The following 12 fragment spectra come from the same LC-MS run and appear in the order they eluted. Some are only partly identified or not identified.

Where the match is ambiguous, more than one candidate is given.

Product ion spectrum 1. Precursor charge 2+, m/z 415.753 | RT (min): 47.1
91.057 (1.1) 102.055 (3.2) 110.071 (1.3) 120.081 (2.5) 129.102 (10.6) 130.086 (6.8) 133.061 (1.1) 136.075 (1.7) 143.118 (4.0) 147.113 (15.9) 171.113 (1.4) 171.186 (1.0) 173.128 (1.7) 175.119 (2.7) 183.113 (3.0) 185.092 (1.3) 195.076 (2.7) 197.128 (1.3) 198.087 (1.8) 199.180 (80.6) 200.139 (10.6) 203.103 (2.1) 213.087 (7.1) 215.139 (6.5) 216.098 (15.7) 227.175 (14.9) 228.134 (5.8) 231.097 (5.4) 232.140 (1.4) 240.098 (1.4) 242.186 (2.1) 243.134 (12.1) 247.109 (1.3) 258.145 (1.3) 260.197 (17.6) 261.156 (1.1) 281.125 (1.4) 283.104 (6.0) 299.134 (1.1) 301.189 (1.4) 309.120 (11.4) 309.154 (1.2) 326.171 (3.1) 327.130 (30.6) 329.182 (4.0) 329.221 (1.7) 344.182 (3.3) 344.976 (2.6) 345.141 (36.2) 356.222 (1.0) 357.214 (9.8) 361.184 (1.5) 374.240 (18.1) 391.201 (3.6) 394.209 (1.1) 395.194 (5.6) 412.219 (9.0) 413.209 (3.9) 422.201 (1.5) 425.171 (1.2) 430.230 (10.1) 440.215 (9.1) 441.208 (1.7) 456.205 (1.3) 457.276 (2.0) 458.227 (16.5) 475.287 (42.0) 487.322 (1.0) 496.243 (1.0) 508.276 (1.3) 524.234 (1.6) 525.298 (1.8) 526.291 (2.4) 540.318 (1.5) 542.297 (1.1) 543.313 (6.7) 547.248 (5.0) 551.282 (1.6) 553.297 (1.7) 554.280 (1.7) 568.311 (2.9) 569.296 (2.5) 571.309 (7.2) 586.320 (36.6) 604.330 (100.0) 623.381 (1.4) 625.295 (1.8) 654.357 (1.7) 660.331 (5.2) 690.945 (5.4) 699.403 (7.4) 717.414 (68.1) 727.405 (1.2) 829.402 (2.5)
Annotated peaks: no ion series assigned
First choice: unidentified

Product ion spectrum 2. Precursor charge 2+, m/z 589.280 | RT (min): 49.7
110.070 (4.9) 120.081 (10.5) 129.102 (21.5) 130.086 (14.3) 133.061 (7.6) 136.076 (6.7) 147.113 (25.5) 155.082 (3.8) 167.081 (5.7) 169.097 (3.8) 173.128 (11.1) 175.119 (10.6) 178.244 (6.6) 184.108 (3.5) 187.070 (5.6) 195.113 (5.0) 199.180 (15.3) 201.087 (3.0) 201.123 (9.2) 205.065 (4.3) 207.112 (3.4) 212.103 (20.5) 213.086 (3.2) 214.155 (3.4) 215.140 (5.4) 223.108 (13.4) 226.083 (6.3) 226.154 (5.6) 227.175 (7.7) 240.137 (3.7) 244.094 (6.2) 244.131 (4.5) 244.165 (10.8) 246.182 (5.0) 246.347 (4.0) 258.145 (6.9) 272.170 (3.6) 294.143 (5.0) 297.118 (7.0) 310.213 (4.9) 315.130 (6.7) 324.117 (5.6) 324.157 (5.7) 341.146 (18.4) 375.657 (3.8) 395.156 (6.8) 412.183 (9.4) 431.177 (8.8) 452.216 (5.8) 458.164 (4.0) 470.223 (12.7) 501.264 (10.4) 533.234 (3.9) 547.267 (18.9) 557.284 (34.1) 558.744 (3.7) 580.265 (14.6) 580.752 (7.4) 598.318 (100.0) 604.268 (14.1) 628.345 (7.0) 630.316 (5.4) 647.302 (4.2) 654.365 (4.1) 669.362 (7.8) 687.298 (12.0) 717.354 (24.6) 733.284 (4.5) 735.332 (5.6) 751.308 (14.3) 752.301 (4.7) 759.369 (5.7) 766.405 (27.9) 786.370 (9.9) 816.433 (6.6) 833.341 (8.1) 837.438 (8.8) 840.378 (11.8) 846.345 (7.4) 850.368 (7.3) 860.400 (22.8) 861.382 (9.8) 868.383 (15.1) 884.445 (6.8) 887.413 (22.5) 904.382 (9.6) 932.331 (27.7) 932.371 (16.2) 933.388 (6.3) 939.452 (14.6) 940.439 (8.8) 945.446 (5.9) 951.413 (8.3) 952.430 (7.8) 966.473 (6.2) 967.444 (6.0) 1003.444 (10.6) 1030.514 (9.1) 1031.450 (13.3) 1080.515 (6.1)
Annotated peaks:
129.102: y1-H2O
130.086: y1-NH3
136.076: Imm-Y
147.113: y1
205.065: b2
246.182: y2
557.284: precursor-CH4SO^2+
580.265: precursor-H2O^2+
733.284: b6
759.369: y6
860.400: y7
868.383: b8-CH4SO
904.382: a8
932.371: b8
967.444: b9-CH4SO
1030.514: y9
1031.450: b9
First choice: M[Oxidation]GLTEYQAVK with a sodium ion in place of a proton (+21.982 Da); the site is not settled
Confidence in the match: possible
Other candidates: none

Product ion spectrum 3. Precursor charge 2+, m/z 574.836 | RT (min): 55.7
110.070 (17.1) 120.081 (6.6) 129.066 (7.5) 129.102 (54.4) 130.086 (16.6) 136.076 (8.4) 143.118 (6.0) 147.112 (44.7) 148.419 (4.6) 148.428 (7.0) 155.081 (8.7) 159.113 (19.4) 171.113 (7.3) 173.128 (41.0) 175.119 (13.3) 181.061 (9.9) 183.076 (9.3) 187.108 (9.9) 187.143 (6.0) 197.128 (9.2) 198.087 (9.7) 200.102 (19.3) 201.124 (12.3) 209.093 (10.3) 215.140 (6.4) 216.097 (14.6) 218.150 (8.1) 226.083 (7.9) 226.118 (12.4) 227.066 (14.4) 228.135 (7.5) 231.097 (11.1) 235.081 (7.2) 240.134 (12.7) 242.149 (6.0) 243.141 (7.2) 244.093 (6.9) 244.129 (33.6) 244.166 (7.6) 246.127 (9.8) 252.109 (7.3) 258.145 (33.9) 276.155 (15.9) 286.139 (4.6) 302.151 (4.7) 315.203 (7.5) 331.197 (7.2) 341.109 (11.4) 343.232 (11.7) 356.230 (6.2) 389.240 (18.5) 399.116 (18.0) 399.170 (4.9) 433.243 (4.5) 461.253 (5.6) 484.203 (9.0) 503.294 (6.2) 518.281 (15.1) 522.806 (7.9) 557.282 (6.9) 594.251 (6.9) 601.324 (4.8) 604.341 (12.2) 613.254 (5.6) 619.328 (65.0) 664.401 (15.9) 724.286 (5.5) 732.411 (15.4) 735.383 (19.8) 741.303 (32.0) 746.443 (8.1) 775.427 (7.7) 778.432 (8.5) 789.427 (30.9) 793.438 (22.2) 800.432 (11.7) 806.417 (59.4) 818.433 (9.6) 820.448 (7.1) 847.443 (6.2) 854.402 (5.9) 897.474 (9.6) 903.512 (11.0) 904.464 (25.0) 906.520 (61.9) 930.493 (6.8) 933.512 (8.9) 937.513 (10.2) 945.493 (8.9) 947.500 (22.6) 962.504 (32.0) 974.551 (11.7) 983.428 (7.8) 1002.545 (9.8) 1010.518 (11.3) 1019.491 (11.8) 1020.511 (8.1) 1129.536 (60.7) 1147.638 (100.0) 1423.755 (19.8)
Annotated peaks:
129.102: y1-H2O
130.086: y1-NH3
147.112: y1
201.124: y2-NH3
218.150: y2
226.118: b2-NH3
243.141: b2
356.230: b3
775.427: y7-H2O
793.438: y7
800.432: b7-H2O
818.433: b7
906.520: y8
1002.545: b9
First choice: NKLEPLTIAK plus a sodium ion in place of a proton (+21.982 Da), site not determined
Confidence in the match: possible
Other candidates: none

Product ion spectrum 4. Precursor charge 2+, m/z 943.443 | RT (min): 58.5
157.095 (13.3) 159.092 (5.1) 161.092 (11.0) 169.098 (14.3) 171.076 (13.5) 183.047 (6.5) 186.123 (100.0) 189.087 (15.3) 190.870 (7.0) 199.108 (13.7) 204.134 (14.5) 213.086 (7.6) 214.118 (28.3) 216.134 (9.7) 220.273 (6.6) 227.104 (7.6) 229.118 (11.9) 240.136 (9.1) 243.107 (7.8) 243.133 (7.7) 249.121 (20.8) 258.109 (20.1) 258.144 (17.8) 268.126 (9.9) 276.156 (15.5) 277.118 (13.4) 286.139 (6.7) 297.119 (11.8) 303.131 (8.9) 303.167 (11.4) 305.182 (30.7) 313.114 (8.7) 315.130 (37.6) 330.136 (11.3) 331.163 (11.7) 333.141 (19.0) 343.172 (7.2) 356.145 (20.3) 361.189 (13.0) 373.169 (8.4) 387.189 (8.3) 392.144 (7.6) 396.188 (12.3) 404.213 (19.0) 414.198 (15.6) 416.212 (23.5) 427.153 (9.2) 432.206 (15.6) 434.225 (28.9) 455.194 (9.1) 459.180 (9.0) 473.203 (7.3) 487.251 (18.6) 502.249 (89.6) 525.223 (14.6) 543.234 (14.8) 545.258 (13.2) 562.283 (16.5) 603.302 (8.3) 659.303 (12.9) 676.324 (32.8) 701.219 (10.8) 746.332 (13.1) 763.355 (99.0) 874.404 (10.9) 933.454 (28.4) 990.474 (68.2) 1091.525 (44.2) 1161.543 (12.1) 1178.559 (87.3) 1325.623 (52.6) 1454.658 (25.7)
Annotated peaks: no ion series assigned
First choice: unassigned

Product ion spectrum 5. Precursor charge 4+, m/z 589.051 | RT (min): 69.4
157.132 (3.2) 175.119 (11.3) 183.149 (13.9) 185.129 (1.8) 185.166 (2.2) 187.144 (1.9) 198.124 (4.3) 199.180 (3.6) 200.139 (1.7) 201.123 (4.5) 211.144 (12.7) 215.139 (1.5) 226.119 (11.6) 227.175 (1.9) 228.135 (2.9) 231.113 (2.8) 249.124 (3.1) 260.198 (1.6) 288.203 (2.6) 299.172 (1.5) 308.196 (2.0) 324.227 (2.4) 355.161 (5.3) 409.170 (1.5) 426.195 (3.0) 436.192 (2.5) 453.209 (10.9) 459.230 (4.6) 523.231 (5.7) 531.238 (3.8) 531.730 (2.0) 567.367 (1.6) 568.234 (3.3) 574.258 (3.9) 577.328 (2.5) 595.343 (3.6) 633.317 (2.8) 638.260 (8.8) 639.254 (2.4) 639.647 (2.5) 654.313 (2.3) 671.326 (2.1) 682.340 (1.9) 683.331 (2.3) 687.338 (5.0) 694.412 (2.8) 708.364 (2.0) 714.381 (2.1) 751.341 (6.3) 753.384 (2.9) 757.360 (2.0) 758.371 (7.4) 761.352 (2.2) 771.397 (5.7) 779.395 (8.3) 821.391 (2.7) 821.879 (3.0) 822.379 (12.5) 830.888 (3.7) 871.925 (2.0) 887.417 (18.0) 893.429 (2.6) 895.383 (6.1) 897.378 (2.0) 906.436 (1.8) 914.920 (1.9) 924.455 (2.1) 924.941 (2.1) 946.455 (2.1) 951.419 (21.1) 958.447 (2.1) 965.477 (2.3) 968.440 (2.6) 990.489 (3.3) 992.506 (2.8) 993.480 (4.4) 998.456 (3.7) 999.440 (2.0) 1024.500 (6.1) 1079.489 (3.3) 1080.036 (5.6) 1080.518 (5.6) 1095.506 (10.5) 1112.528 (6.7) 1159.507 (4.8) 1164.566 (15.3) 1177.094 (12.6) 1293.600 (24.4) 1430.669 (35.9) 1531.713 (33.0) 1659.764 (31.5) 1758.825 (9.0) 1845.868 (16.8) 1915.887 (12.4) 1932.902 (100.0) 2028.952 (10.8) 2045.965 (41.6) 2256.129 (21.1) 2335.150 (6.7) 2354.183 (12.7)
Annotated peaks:
175.119: y1
183.149: int PL-CO
199.180: int LI-CO
200.139: int VQ-CO
201.123: int IS
211.144: int PL
227.175: int LI
228.135: int VQ
308.196: b3
324.227: int PLI
453.209: y3
568.234: y4
577.328: b6-H2O
595.343: b6
694.412: b7
757.360: y12-H2O^2+
821.391: y13-H2O^2+
821.879: y13-NH3^2+
895.383: y7
914.920: y15-NH3^2+
958.447: y16-NH3^2+
1080.036: y18^2+
1164.566: y9
1177.094: precursor^2+
1293.600: y10
1430.669: y11
1531.713: y12
1659.764: y13
1758.825: y14
1845.868: y15
1915.887: y16-NH3
1932.902: y16
2028.952: y17-NH3
2045.965: y17
2256.129: y19
First choice: PPLISSVQTHELRPTEDYDR
Confidence in the match: confident
Other candidates: none

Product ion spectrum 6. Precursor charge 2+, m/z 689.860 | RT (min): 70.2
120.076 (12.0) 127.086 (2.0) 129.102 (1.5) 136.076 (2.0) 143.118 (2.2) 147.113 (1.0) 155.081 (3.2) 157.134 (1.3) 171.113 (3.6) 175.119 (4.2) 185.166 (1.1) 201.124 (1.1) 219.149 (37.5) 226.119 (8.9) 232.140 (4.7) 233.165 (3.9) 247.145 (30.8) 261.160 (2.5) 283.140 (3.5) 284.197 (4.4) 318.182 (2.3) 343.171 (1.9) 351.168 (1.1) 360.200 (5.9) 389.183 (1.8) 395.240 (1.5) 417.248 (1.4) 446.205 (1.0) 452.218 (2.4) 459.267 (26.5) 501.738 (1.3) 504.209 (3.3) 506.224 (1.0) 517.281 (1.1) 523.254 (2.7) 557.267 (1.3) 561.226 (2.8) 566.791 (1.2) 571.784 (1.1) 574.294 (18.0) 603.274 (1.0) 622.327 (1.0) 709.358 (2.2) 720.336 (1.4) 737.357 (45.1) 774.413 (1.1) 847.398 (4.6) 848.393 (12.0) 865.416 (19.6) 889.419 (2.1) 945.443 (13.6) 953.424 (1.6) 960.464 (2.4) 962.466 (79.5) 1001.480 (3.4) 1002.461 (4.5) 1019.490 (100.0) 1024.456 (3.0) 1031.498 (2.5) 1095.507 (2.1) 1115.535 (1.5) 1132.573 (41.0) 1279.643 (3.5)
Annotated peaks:
127.086: int GP-CO
136.076: Imm-Y
143.118: int LG-CO
155.081: int GP
171.113: int LG
175.119: y1
219.149: a2
226.119: int PQ
232.140: y2
233.165: int FL-CO
247.145: b2
261.160: int FL
283.140: int GPQ
318.182: int FLG
343.171: y3-NH3
360.200: y3
389.183: int PQY
417.248: b4
446.205: int GPQY
459.267: y4
501.738: y9-NH3^2+
504.209: int PQYD
506.224: int QYDV
557.267: y5-NH3
566.791: y10^2+
574.294: y5
603.274: int PQYDV
720.336: y6-NH3
737.357: y6
847.398: y7-H2O
848.393: y7-NH3
865.416: y7
945.443: y8-NH3
962.466: y8
1001.480: y9-H2O
1002.461: y9-NH3
1019.490: y9
1132.573: y10
1279.643: y11
First choice: VFLGPQYDVQGR
Confidence in the match: confident
Other candidates: none

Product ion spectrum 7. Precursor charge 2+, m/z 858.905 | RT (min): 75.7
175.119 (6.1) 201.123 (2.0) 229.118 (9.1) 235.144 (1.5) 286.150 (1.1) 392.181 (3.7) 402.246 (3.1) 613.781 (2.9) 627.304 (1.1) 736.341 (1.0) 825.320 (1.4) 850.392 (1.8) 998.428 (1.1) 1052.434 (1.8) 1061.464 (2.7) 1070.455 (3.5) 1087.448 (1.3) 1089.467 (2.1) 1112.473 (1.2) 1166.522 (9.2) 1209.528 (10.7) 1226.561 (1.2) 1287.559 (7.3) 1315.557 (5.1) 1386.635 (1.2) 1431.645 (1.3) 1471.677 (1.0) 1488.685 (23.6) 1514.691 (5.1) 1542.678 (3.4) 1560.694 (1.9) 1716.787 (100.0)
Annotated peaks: no ion series assigned
First choice: unknown

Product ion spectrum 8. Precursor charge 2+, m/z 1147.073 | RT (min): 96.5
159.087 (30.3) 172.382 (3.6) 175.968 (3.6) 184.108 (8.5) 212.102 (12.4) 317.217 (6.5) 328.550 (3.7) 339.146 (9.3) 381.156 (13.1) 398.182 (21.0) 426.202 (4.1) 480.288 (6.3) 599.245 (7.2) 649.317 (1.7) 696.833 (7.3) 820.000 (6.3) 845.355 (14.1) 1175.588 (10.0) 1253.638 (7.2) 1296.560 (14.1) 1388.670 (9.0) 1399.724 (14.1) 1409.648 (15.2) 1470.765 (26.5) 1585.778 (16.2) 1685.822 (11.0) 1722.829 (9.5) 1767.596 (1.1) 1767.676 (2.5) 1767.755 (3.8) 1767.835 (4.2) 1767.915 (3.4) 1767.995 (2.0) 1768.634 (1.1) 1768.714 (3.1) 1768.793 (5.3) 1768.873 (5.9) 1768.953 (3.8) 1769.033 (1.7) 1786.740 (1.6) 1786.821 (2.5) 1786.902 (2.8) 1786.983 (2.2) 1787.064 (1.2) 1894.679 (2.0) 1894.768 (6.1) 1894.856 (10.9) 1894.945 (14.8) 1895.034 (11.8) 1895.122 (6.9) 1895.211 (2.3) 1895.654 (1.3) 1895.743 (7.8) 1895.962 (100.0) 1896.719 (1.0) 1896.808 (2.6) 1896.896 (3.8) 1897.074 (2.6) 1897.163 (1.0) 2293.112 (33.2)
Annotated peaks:
184.108: a2
212.102: b2
317.217: y3
381.156: b3-NH3
398.182: b3
480.288: y4
599.245: b11^2+
845.355: b7
1296.560: b12
1409.648: b13
1585.778: y14
1895.962: y17
First choice: NPWPNVDAHSGVLLQYYGLK, carrying a sodium ion in place of a proton (+21.982 Da) at an undetermined site
Confidence in the match: possible
Other candidates: none

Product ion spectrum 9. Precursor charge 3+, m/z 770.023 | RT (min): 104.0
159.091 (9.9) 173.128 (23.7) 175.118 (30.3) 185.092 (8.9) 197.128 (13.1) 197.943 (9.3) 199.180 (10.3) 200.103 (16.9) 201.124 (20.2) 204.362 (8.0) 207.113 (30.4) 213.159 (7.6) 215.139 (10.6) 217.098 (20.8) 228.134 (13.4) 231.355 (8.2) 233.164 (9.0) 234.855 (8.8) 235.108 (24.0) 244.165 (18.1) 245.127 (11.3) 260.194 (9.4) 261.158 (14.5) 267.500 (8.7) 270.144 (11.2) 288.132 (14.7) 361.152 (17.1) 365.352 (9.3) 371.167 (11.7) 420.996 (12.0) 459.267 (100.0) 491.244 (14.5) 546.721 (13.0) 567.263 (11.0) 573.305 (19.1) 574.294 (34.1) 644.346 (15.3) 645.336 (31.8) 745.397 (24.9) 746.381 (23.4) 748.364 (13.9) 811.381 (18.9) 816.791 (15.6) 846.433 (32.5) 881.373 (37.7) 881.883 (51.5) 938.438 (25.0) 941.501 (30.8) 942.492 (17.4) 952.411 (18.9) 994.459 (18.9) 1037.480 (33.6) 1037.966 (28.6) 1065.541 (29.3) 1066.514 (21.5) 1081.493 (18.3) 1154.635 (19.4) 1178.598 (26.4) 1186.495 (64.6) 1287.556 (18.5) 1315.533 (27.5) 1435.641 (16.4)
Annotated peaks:
175.118: y1
207.113: a2
217.098: b2-H2O
235.108: b2
288.132: b3-H2O
459.267: y4
573.305: y5
644.346: y6
745.397: y7
811.381: b7
846.433: y8
881.373: y15^2+
1037.480: y18^2+
1186.495: b10
1315.533: b11
First choice: FSAQLLEMEDEFTTANGLNR with a sodium ion in place of a proton (+21.982 Da) (unlocalised)
Confidence in the match: probable
Other candidates: none

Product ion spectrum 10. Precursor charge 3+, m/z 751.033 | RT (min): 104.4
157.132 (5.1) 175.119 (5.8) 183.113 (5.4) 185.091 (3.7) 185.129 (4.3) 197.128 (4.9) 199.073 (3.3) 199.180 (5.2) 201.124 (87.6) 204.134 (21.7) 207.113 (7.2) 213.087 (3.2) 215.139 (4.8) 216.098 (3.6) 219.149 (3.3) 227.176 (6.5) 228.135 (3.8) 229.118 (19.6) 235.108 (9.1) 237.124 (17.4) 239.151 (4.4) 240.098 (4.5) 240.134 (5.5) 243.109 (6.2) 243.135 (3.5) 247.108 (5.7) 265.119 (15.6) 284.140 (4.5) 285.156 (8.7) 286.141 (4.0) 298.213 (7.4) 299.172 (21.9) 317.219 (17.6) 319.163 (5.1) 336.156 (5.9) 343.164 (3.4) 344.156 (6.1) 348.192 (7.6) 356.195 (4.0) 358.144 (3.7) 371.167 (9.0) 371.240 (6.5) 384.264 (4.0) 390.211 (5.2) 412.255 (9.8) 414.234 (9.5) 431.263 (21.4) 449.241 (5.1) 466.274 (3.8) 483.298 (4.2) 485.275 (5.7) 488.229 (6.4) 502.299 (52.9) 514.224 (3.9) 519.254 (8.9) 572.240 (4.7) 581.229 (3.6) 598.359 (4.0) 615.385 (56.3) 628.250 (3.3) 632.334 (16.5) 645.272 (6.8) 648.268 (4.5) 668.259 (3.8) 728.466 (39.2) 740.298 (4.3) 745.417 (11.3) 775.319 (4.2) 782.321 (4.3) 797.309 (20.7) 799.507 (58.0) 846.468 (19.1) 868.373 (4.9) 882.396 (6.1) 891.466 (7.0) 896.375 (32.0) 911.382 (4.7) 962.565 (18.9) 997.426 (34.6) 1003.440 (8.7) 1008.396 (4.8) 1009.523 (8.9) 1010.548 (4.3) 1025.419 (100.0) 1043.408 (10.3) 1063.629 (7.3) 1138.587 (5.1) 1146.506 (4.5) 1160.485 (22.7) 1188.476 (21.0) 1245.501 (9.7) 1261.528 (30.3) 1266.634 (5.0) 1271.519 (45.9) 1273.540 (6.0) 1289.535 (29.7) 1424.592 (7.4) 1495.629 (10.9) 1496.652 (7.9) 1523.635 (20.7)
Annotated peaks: no ion series assigned
First choice: no peptide assigned

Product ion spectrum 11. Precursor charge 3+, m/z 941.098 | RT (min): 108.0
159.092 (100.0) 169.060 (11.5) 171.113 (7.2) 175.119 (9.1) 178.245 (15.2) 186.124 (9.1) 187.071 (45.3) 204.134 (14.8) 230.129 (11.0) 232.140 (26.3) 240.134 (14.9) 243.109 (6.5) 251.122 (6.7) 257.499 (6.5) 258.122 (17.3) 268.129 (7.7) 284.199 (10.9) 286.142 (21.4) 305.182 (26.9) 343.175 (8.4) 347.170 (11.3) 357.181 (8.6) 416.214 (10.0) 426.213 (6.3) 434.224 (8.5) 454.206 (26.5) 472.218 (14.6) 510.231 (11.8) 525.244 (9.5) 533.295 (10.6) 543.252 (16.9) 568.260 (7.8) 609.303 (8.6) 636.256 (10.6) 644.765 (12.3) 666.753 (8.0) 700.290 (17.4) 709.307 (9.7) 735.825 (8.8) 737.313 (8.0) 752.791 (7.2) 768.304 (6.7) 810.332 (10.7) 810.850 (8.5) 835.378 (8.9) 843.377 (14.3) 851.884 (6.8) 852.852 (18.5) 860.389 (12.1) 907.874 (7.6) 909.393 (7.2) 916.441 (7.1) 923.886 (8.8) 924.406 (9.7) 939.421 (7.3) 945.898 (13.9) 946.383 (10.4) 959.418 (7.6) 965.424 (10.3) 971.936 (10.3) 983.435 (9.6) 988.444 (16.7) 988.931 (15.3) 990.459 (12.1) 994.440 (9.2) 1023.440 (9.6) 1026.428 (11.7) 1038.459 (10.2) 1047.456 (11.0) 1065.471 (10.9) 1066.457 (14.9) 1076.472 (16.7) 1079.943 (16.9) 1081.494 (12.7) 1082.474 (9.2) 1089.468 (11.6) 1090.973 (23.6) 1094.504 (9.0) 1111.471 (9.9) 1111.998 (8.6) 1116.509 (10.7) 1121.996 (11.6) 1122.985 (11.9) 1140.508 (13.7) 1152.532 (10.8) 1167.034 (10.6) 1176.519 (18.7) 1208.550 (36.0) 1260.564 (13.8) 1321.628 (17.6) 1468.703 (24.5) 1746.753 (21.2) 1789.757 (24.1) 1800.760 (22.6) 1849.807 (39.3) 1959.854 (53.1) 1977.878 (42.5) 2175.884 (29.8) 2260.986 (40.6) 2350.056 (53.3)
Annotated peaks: no ion series assigned
First choice: unidentified

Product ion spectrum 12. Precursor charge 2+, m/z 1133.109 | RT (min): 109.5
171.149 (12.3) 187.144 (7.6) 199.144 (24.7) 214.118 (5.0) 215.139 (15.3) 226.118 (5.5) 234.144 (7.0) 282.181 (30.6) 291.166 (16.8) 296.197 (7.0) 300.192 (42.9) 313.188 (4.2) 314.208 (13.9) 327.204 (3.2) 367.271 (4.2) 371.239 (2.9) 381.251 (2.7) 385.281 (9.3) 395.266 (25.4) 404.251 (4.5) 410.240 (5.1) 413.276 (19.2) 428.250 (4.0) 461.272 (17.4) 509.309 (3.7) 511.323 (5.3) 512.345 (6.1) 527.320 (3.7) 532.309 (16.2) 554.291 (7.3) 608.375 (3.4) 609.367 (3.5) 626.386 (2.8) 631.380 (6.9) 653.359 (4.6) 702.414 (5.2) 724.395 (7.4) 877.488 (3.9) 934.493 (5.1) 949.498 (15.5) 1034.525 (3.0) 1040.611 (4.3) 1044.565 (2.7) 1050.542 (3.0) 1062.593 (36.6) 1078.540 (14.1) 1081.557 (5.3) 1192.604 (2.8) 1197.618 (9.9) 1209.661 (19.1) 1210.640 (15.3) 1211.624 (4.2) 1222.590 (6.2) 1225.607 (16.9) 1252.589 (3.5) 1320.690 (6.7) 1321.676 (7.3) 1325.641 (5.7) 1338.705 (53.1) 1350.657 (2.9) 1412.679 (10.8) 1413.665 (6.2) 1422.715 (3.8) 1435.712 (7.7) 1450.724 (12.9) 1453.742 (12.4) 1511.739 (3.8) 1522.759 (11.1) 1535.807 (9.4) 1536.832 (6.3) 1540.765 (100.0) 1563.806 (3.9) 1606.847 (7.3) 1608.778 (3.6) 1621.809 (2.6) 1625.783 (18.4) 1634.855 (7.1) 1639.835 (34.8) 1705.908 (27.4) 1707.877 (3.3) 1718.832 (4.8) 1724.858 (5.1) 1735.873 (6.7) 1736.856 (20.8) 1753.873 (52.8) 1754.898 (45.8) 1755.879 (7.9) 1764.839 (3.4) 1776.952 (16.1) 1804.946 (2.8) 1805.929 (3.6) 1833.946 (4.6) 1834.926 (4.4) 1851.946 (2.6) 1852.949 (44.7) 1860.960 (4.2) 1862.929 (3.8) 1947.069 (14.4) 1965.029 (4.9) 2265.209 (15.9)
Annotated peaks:
171.149: a2
187.144: int TL-CO
199.144: b2
214.118: int VN
215.139: int TL
226.118: int PQ
234.144: y2
282.181: b3-H2O
291.166: y3
296.197: int VTL-H2O
300.192: b3
313.188: int VNV
314.208: int VTL
327.204: int LVN
385.281: a4
395.266: b4-H2O
404.251: y4
410.240: int PQIA
413.276: b4
428.250: int TLVN
461.272: y5
509.309: int PQIAV
512.345: b5
532.309: y6
608.375: b6-H2O
609.367: b6-NH3
626.386: b6
631.380: y7
702.414: y8
1040.611: y11
1050.542: a10
1078.540: b10
1197.618: a11
1225.607: b11
1320.690: y13-H2O
1321.676: y13-NH3
1338.705: y13
1435.712: y14-H2O
1450.724: b13
1453.742: y14
1522.759: y15-H2O
1535.807: a14
1540.765: y15
1563.806: b14
1606.847: a15
1621.809: y16-H2O
1634.855: b15
1639.835: y16
1735.873: y17-H2O
1736.856: y17-NH3
1753.873: y17
1776.952: a17
1804.946: b17
1834.926: y18-H2O
1852.949: y18
2265.209: precursor
First choice: VVTLVNVSDEFPQIAVAGLGSK, carrying a sodium ion in place of a proton (+21.982 Da) at an undetermined site
Confidence in the match: probable
Other candidates: none

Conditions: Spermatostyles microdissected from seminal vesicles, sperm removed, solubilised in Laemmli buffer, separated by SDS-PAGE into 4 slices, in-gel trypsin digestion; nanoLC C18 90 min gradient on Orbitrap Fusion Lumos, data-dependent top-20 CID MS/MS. Sample details: organism: Cuerna striata; material: spermatostyles (pooled from several males); extract: SDS-PAGE gel slice, in-gel tryptic digest; fraction: gel slice 3. The peptides result from digestion with trypsin. Mass spectrometer: Orbitrap Fusion Lumos.